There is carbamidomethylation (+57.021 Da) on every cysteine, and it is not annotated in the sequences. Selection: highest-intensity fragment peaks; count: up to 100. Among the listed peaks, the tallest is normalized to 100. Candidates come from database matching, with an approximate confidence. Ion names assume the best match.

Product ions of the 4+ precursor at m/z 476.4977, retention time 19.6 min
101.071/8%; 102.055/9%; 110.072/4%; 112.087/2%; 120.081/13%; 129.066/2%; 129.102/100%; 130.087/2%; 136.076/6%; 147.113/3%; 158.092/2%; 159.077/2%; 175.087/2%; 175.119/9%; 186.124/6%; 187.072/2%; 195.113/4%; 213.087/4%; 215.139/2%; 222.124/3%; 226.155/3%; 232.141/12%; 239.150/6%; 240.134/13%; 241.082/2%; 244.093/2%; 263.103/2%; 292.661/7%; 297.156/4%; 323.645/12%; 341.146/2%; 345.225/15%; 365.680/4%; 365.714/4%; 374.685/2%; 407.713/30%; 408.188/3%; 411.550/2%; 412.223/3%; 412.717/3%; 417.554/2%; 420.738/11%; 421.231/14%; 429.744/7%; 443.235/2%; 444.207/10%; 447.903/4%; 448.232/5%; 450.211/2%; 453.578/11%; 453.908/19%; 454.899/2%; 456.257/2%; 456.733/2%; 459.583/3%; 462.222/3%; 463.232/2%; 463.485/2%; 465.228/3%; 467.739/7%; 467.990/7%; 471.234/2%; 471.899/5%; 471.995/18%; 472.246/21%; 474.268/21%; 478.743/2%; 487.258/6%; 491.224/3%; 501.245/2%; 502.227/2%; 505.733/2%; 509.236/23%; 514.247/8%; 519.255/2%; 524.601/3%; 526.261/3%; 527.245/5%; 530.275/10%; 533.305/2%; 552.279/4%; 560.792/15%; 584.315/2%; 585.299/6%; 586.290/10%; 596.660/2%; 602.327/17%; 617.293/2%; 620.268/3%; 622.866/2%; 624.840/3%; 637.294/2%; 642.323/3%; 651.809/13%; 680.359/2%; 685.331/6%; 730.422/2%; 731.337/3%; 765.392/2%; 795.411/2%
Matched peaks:
  101.071 imm(Q)
  102.055 a(1)+
  112.087 imm(R-NH3)
  120.081 imm(F)
  158.092 y(1)-NH3+
  159.077 a(2)+
  175.119 y(1)+
  186.124 internal GK
  187.072 b(2)+
  213.087 internal PD
  226.155 internal KP
  232.141 y(2)+
  244.093 internal DQ
  263.103 internal FD
  292.661 y(5)-H2O++
  297.156 b(3)-H2O+
  341.146 internal PDQ
  345.225 y(3)+
  365.714 y(6)++
  412.223 b(4)+
  420.738 y(7)-H2O++
  421.231 y(7)-NH3++
  429.744 y(7)++
  456.257 y(4)-H2O+
  456.733 b(8)-H2O++
  459.583 y(11)+++
  471.995 p-H2O++++
  472.246 p-NH3++++
  474.268 y(4)+
  478.743 y(8)-NH3++
  487.258 y(8)++
  509.236 b(5)-H2O+
  514.247 b(9)-H2O++
  519.255 internal DQKF
  527.245 b(5)+
  530.275 y(13)+++
  552.279 y(9)-NH3++
  560.792 y(9)++
  584.315 y(5)-H2O+
  585.299 y(5)-NH3+
  602.327 y(5)+
  624.840 y(10)++
  637.294 b(6)-H2O+
  642.323 b(11)-H2O++
  680.359 y(11)-NH3++
  730.422 y(6)+
  731.337 internal PDQKFD
  765.392 b(7)-H2O+
Call: EGKPDQKFDQKQELGR
Probability: 99%
Competing matches: n/a
Elemental formula: C81H131N25O28
Mass error: +1.1 ppm
Matched intensity: 48%
Observed mass: 1901.962 Da
Order not shown by the fragments: E1-G2

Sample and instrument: Species: Homo sapiens. Sample details: strain: K562; material: nuclear fraction; extract: total protein; method: nanoLC-MS/MS Q Exactive Plus, data-dependent. Spectra were acquired by HCD fragmentation.